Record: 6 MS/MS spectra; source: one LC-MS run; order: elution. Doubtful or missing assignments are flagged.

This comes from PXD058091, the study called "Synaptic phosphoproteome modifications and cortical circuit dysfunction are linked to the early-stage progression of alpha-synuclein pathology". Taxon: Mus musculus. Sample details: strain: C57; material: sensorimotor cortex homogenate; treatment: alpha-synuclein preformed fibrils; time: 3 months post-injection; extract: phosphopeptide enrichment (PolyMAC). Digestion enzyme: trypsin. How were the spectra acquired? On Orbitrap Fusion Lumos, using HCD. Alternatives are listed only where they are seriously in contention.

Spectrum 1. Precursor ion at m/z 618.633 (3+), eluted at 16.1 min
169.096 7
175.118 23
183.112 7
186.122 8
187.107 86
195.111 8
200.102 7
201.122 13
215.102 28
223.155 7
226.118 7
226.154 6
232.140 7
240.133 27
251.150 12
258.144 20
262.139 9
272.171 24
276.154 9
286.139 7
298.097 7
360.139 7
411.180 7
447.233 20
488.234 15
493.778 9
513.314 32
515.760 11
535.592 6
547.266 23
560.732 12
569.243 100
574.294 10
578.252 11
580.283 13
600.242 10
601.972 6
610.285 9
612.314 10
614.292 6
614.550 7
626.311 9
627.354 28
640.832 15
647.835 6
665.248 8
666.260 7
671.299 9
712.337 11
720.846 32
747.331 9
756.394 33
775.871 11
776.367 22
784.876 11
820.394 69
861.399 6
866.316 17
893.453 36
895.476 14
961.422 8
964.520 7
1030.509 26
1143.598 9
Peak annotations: 187.11 a(2) | 820.39 y(14)++ | 893.45 y(8) | 756.39 y(7) | 513.31 y(5) | 720.85 y(12)++ | 627.35 y(6) | 215.10 b(2) | 1030.51 y(9) | 175.12 y(1) | 547.27 y(14)+++ | 776.37 y(13)-NH3++ | 447.23 y(8)++ | 258.14 a(3) | 640.83 y(11)++ | 251.15 int(HL) | 712.34 y(12)-NH3++ | 775.87 y(13)-H2O++ | 784.88 y(13)++ | 515.76 y(9)++ | 1143.60 y(10) | 961.42 b(8) | 298.10 int(C(cam)H) | 169.10 int(PA) | 200.10 int(AQ) | 232.14 y(2) | 286.14 b(3) | 411.18 int(C(cam)HL) | 223.16 int(HL-CO)
First choice: DVAQC(cam)HLHHENPALGR (confidence 0.99)
Mods: carbamidomethylation on C5 | Backbone bonds with an ion: 12 of 15 | Protein: IQ motif and SEC7 domain-containing protein 2 (Iqsec2, Q5DU25) | Location: 153-168 | Measured neutral mass: 1852.877 Da

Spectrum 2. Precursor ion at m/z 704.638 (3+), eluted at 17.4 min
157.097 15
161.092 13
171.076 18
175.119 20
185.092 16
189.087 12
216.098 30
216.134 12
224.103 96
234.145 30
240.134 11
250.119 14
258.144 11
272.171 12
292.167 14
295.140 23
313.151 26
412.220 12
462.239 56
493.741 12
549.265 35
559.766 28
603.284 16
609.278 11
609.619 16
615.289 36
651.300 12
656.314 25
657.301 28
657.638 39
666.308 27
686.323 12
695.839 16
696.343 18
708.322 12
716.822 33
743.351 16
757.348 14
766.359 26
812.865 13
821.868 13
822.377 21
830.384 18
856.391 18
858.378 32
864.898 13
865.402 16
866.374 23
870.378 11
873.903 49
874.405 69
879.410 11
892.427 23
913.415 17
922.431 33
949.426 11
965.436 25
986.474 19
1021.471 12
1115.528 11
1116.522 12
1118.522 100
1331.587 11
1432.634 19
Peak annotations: 874.41 y(16)++ M+1 | 462.24 y(4) | 873.90 y(16)++ | 615.29 y(17)+++ | 549.27 y(5) | 922.43 y(17)++ | 716.82 y(13)++ | 858.38 y(8) | 234.15 y(2) | 657.30 y(12)-H2O++ | 666.31 y(12)++ | 766.36 y(14)++ | 313.15 int(PSQ) | 295.14 int(PSQ-H2O) | 986.47 y(9) | 1432.63 y(13) | 171.08 b(2)-H3PO4 | 830.38 y(15)++ | 913.42 y(17)-H2O++ | 865.40 y(16)-H2O++ M+1 | 743.35 y(7) | 757.35 y(14)-H2O++ | 821.87 y(15)-NH3++ | 864.90 y(16)-H2O++ | 493.74 y(9)++ | 686.32 y(6) | 216.13 y(2)-H2O | 412.22 int(PSQV) | 1116.52 y(10) M+1 | 1331.59 y(12) | 1115.53 y(10)
First choice: ST(ph)PSQVTSEEKDGHSPMSK (confidence 0.40); S(ph)TPSQVTSEEKDGHSPMSK (confidence 0.35); STPS(ph)QVTSEEKDGHSPMSK (confidence 0.25)
The doubt is over which residue is modified.
Protein: Microtubule-associated protein 1A (Map1a, Q9QYR6) | Location: 2623-2641 | Measured neutral mass: 2110.892 Da

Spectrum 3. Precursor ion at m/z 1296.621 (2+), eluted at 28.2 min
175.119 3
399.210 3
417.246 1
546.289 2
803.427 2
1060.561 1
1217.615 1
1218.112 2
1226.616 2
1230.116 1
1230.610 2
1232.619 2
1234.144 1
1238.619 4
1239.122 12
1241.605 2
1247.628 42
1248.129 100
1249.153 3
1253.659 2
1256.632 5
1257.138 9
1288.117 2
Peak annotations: 1248.13 p-H3PO4++ M+1 | 1247.63 p-H3PO4++ | 399.21 b(5) | 175.12 y(1) | 1288.12 p-NH3++ | 803.43 y(6) | 546.29 y(4) | 1060.56 y(8) | 417.25 y(3)
First choice: AGGGRPSSPS(ph)PSVVSEKEKEELER (confidence 0.35); AGGGRPSS(ph)PSPSVVSEKEKEELER (confidence 0.30); AGGGRPS(ph)SPSPSVVSEKEKEELER (confidence 0.10); AGGGRPSSPSPS(ph)VVSEKEKEELER (confidence 0.10)
The doubt is over which residue is modified.
Measured neutral mass: 2591.227 Da

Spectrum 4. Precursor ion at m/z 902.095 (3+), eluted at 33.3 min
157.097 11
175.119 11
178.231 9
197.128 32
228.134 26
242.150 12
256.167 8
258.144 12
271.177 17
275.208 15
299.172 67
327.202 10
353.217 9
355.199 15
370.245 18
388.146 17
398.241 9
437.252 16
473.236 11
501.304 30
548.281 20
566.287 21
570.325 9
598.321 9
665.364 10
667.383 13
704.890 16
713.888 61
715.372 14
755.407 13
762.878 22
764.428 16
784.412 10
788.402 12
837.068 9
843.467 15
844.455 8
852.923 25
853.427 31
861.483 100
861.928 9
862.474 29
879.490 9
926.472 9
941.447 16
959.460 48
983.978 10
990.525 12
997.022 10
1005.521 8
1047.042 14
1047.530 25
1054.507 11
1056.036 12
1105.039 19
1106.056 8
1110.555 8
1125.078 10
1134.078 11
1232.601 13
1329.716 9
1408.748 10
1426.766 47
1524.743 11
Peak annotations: 861.48 y(8)-H3PO4 | 299.17 b(4) | 713.89 y(13)-H3PO4++ | 959.46 y(8) | 1426.77 y(13)-H3PO4 | 501.30 y(4) | 228.13 int(AVG) | 762.88 y(13)++ | 1105.04 y(20)-H3PO4++ | 370.25 a(5) | 271.18 a(4) | 388.15 int(TGND) | 764.43 y(7)-H3PO4 | 437.25 int(PPNK) | 941.45 y(8)-H2O | 355.20 int(KEP) | 275.21 y(2) | 667.38 y(6)-H3PO4 | 242.15 b(3) | 258.14 int(KE) | 990.53 y(9)-H3PO4 | 157.10 int(VG) | 1054.51 y(19)-H3PO4++ | 1524.74 y(13) | 327.20 int(AVGV) | 665.36 y(12)-H3PO4++ | 398.24 b(5) | 1329.72 y(12)-H3PO4 | 570.33 y(5)-H3PO4 | 256.17 int(VGV)
First choice: AAVGVTGNDITT(ph)PPNKEPPPS(ph)PEKK (confidence 0.85); AAVGVTGNDIT(ph)TPPNKEPPPS(ph)PEKK (confidence 0.10)
The doubt is over which residue is modified.
Mods: phosphorylation on T12 and phosphorylation on S21 | Backbone bonds with an ion: 7 of 24 | Protein: Microtubule-associated protein 4 (Map4, P27546) | Location: 647-671 | Measured neutral mass: 2703.263 Da

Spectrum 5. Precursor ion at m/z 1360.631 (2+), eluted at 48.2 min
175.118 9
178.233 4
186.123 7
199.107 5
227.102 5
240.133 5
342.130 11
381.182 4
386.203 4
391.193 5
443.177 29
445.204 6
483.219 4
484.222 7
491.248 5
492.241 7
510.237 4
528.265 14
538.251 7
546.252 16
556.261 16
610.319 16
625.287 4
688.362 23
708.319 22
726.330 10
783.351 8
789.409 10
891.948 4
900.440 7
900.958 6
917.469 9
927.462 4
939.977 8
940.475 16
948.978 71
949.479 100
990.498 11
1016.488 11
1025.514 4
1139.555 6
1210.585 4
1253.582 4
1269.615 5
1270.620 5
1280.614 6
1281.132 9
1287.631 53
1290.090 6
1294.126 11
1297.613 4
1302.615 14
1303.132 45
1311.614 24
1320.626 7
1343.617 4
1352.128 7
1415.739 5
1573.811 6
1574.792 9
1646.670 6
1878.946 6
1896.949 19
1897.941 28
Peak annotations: 949.48 y(17)++ M+1 | 948.98 y(17)++ | 1287.63 y(11) | 443.18 b(4) | 1897.94 y(17) M+1 | 688.36 y(6) | 1896.95 y(17) | 940.48 y(17)-H2O++ M+1 | 556.26 b(5) | 610.32 int(PPEGTK) | 528.27 a(5) | 990.50 y(18)-H3PO4++ | 1016.49 b(19)-H3PO4++ | 342.13 int(PED) | 726.33 b(7)-H3PO4 | 789.41 y(7) | 175.12 y(1) | 917.47 y(8) | 939.98 y(17)-H2O++ | 492.24 y(4) | 538.25 b(5)-H2O | 1573.81 y(14) | 1878.95 y(17)-H2O | 1415.74 y(12) | 227.10 int(PE) | 199.11 b(2) | 1270.62 y(11)-NH3 | 391.19 y(3) | 1269.62 y(11)-H2O | 625.29 b(6)-H2O
First choice: TPEDIST(ph)PPEGTKPC(cam)LQTPVTSER (confidence 0.98)
Mods: phosphorylation on T7 and carbamidomethylation on C15 | Backbone bonds with an ion: 13 of 23 | Protein: Ankyrin-2 (Ank2, Q8C8R3) | Location: 3739-3762 | Measured neutral mass: 2719.247 Da

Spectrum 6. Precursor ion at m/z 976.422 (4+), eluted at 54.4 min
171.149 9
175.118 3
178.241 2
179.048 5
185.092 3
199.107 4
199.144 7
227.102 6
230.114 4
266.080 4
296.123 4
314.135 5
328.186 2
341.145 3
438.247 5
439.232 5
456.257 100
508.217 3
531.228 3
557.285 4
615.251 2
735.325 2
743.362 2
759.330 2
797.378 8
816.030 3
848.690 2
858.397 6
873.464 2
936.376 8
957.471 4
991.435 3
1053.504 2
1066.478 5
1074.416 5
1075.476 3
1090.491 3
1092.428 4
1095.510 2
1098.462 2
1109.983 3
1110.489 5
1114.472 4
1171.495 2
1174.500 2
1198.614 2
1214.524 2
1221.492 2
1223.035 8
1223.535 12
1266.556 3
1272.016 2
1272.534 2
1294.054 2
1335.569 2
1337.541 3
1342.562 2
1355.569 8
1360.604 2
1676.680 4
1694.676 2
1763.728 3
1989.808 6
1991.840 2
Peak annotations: 456.26 y(4) | 1223.54 y(22)-H3PO4++ M+1 | 171.15 a(2) | 797.38 y(7) | 1223.04 y(22)-H3PO4++ | 199.14 b(2) | 227.10 int(PE) | 858.40 b(7) | 438.25 y(4)-H2O | 1110.49 y(20)-H3PO4++ M+1 | 1066.48 y(19)-H3PO4++ | 314.14 int(SPE) | 439.23 y(4)-NH3 | 199.11 int(PE-CO) | 230.11 int(TQ) | 957.47 b(8) | 296.12 int(SPE-H2O) | 557.29 b(5) | 175.12 y(1) | 185.09 int(SP) | 1109.98 y(20)-H3PO4++ | 1266.56 y(23)-H3PO4++ | 1763.73 b(32)-H2O++ | 1342.56 y(24)-NH3++ | 743.36 b(6) | 328.19 b(3) | 1174.50 y(21)-H3PO4++ | 1272.02 y(22)++
First choice: VVETQWDVSSAASPESPEEC(cam)ARPEEPAS(ph)PEDPPSR (confidence 0.50); VVETQWDVSSAASPES(ph)PEEC(cam)ARPEEPASPEDPPSR (confidence 0.40)
The doubt is over which residue is modified.
Protein: Kelch repeat and BTB domain-containing protein 11 (Kbtbd11, Q8BNW9) | Location: 80-114 | Measured neutral mass: 3901.659 Da